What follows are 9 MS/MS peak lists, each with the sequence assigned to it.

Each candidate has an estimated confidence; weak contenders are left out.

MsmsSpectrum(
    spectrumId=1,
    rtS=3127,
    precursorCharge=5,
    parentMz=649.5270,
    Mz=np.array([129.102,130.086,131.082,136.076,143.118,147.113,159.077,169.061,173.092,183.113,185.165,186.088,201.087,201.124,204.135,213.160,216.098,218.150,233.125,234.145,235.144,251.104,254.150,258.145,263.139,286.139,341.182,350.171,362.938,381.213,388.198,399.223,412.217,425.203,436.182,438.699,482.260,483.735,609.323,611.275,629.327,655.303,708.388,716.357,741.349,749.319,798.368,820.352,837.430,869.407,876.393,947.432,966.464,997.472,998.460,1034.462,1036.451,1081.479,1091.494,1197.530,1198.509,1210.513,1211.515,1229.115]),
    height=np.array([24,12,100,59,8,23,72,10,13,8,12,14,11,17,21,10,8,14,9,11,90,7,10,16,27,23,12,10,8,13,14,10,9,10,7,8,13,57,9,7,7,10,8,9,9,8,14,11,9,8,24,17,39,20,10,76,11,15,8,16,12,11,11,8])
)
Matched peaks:
129.102	y1-H2O
130.086	y1-NH3
136.076	immonium Y
147.113	y1
234.145	y2
350.171	y6-NH3++
381.213	y3
438.699	y7++
482.260	y4
629.327	y5
716.357	y6
876.393	y7
947.432	y8
1034.462	y9
1197.530	y10
Matches: {"VVSQYEKQNTIHYTVRVYSAC(+57.02)SFTFSK via the M+1 peak": "fairly high"}

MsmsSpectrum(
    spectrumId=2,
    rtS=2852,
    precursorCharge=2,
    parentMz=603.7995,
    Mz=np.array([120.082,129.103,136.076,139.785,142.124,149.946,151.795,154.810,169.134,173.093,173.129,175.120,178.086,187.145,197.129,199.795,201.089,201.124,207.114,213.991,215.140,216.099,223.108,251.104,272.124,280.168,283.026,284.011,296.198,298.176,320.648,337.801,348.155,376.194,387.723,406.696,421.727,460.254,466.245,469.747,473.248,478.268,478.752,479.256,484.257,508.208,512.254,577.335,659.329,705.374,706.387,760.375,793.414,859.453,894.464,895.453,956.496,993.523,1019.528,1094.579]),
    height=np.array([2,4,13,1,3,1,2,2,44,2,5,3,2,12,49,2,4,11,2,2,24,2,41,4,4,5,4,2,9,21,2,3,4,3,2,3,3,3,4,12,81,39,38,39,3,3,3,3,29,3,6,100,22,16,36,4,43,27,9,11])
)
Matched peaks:
136.076	immonium Y
169.134	int. PV-CO
173.129	int. VT-CO
175.120	y1
197.129	int. PV
201.124	int. VT
223.108	a2
251.104	b2
280.168	int. PVT-H2O
298.176	int. PVT
348.155	b3
376.194	y4
469.747	y9-H2O++
473.248	y5
478.752	y9++
479.256	y9++ isotope
484.257	int. PVTW
659.329	y6
760.375	y7
859.453	y8
956.496	y9
Matches: {"SYPVTWPGSGR": "high"}

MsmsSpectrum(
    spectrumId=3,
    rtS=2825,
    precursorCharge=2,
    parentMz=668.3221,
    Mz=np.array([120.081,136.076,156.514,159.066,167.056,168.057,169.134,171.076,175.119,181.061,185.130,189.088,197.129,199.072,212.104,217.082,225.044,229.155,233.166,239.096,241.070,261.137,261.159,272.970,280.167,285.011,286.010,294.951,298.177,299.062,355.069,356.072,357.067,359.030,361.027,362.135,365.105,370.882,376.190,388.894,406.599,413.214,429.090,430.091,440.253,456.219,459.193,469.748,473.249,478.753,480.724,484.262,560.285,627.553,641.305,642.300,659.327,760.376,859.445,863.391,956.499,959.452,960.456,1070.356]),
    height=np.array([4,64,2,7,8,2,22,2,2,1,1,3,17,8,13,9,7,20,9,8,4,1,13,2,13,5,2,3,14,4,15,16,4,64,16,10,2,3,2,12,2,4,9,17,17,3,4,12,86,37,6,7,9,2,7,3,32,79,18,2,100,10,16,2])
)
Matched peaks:
136.076	immonium Y
169.134	int. PV-CO
175.119	y1
189.088	a2
197.129	int. PV
199.072	b2-H2O
217.082	b2
280.167	int. PVT-H2O
298.177	int. PVT
362.135	b3-H2O
456.219	y5-NH3
459.193	b4-H2O
469.748	y9-H2O++
473.249	y5
478.753	y9++
560.285	y10++
642.300	y6-NH3
659.327	y6
760.376	y7
859.445	y8
863.391	b7
956.499	y9
960.456	b8
Matches: {"Q(+0.98)SYPVTWPGSGR": "high"}

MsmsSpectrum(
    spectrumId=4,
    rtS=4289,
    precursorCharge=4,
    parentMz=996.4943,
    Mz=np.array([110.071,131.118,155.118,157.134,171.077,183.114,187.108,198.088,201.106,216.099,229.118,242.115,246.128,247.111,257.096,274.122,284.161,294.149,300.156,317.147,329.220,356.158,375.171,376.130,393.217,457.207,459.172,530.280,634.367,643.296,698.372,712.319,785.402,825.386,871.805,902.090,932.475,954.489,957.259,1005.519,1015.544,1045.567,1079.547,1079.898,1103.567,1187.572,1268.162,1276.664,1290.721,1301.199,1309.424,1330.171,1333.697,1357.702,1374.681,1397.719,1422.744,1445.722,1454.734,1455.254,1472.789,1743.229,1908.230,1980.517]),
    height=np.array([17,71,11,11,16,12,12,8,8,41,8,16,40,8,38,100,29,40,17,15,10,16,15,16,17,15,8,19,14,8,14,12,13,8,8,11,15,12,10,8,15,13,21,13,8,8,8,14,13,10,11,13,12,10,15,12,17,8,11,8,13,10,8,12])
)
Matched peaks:
110.071	immonium H
201.106	y5+++
246.128	a2
274.122	b2
294.149	y2
300.156	int. ALD
317.147	int. TNT
329.220	y3-CH4SO
375.171	b3
376.130	int. C(+57.02)TN
393.217	y3
459.172	int. DVDE
530.280	y4
634.367	y6-CH4SO
698.372	y6
785.402	y7
932.475	y8
1015.544	y9-CH4SO
1045.567	y18++
1079.547	y9
1374.681	y12
1422.744	y26-CH4SO++
1445.722	y26-H2O++
1454.734	y26++
Matches: {"LC(+57.02)TNTSALDVDEIASSTDRPHLVIGTHFFSPAHVM(+15.99)K": "fairly high"}

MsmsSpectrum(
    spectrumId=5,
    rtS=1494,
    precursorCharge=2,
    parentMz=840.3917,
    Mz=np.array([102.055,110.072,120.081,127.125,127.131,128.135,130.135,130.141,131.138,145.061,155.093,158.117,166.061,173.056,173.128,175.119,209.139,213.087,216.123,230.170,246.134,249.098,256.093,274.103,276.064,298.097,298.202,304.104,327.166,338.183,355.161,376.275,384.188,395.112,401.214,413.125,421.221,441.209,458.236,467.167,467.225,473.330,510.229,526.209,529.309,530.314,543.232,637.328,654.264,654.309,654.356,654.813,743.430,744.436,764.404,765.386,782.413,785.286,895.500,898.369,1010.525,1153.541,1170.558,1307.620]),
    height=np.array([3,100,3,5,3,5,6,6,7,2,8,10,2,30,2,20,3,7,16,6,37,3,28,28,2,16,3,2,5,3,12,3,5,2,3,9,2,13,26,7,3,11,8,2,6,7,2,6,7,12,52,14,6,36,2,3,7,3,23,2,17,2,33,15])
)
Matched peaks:
102.055	immonium E
110.072	immonium H
145.061	a1
173.056	b1
175.119	y1
256.093	b2-H2O
274.103	b2
276.064	int. C(+57.02)D
298.097	int. HC(+57.02)
338.183	int. TVH
355.161	b3-H2O
384.188	y3-NH3
401.214	y3
413.125	int. HC(+57.02)D
441.209	y4-NH3
458.236	y4
510.229	b4
526.209	int. HC(+57.02)DL
637.328	y6-NH3
654.309	y11++
654.356	y6
654.813	y11++ isotope
764.404	y7-H2O
765.386	y7-NH3
782.413	y7
785.286	b6
895.500	y8
898.369	b7
1010.525	y9
1170.558	y10
1307.620	y11
Matches: {"(+43.01)-ETVHC(+57.02)DLQPVGPER": "high"}

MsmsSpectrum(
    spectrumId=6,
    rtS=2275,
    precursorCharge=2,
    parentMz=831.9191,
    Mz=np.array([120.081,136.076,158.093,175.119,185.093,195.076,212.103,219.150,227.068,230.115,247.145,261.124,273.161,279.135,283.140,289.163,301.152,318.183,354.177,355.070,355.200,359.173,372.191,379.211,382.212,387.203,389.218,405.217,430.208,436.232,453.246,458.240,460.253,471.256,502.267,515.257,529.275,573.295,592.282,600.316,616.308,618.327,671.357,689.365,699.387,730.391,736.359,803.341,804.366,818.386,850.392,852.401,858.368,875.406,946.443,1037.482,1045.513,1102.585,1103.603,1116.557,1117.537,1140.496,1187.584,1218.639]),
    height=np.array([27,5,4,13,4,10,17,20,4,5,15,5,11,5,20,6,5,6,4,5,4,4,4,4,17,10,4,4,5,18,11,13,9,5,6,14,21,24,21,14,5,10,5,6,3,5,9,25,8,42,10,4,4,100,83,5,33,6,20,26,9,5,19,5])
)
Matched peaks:
120.081	immonium F
158.093	y1-NH3
175.119	y1
212.103	int. QT-H2O
219.150	a2
230.115	int. QT
247.145	b2
301.152	int. ASAA
318.183	b3
387.203	b4-H2O
405.217	b4
458.240	b5-H2O
529.275	b6-H2O
600.316	b7-H2O
618.327	b7
699.387	b8-H2O
818.386	y7
875.406	y8
946.443	y9
1045.513	y10
1116.557	y11
1187.584	y12
Matches: {"FVASAAAVAGPEMQTGR": "high"}

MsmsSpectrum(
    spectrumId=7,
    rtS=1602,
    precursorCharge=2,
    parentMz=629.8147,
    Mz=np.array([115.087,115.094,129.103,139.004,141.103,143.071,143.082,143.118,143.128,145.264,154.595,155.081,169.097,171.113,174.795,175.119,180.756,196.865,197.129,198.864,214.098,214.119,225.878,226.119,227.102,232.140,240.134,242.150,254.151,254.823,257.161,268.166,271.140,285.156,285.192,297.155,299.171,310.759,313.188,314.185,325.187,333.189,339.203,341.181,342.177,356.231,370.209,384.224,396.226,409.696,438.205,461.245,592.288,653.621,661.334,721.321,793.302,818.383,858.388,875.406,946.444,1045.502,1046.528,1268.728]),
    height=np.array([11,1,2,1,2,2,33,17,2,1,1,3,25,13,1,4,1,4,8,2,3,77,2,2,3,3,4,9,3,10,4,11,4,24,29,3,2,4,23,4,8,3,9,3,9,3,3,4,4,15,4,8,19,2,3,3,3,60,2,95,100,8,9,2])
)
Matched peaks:
115.087	a2
143.082	b2
143.118	int. AV-CO
155.081	int. GP
171.113	int. AV
175.119	y1
214.119	b3
226.119	int. AGP
227.102	int. PE
232.140	y2
242.150	int. AAV
285.192	a4
299.171	int. AVAG
313.188	b4
325.187	int. VAGP
333.189	y3
356.231	a5
384.224	b5
409.696	y7++
438.205	y8++
461.245	y4
592.288	y5
818.383	y7
875.406	y8
946.444	y9
1045.502	y10
Matches: {"AAAVAGPEMQTGR": "high"}

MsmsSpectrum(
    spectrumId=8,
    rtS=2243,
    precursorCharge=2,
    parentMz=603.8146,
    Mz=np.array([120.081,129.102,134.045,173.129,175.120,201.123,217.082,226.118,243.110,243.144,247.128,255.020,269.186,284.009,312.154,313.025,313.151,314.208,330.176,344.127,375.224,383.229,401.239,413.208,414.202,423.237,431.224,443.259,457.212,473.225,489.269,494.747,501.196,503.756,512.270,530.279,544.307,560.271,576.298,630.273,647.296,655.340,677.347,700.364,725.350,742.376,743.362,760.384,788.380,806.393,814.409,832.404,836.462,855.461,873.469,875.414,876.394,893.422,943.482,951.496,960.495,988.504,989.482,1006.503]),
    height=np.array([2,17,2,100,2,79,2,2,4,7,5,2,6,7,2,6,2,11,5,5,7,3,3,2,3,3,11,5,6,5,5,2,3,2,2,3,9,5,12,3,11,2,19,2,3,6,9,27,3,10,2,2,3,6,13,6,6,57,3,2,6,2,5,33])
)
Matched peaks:
134.045	y1
173.129	a2
201.123	b2
217.082	int. SE
243.144	int. NK
247.128	y2
314.208	b3
330.176	y6-H2O++
375.224	y3
383.229	b4-H2O
401.239	b4
431.224	int. TSNK
443.259	int. SNKI
489.269	y4
494.747	y9-H2O++
503.756	y9++
512.270	b5-H2O
530.279	b5
576.298	y5
677.347	y6
788.380	y7-H2O
806.393	y7
832.404	b8
875.414	y8-H2O
876.394	y8-NH3
893.422	y8
943.482	b9-NH3
960.495	b9
988.504	y9-H2O
989.482	y9-NH3
1006.503	y9
Matches: {"SIISETSNKID": "high"}

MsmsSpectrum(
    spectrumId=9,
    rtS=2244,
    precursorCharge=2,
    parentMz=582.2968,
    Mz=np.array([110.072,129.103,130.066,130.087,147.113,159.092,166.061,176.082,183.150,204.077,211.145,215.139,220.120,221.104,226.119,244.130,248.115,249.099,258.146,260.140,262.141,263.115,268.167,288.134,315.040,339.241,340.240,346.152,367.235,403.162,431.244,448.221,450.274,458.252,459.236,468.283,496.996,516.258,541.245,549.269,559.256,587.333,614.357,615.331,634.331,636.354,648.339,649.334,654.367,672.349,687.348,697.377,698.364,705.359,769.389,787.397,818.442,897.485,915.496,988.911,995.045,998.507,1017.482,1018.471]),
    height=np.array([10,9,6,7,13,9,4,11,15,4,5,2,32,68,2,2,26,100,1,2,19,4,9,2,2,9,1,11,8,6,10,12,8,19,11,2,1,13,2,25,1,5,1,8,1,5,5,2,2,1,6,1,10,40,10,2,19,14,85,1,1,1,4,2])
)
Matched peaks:
110.072	immonium H
129.103	y1-H2O
130.087	y1-NH3
147.113	y1
159.092	immonium W
183.150	int. PL-CO
211.145	int. PL
221.104	a2
244.130	y2-H2O
249.099	b2
258.146	int. GVT
260.140	int. TW-CO
262.141	y2
268.167	int. PLG
288.134	int. TW
346.152	b3
367.235	int. PLGV
403.162	int. TWD
431.244	a4
448.221	y3
458.252	y8++
459.236	b4
468.283	int. PLGVT
516.258	b5
549.269	y4
587.333	a6
615.331	b6
648.339	y5
654.367	int. PLGVTW
687.348	y6-H2O
698.364	b7-H2O
705.359	y6
818.442	y7
897.485	y8-H2O
915.496	y8
1017.482	b9
Matches: {"(-17.03)-QHPLGVTWDK": "high"}

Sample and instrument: The sample was taken from Homo sapiens. For these spectra the fragmentation method was HCD.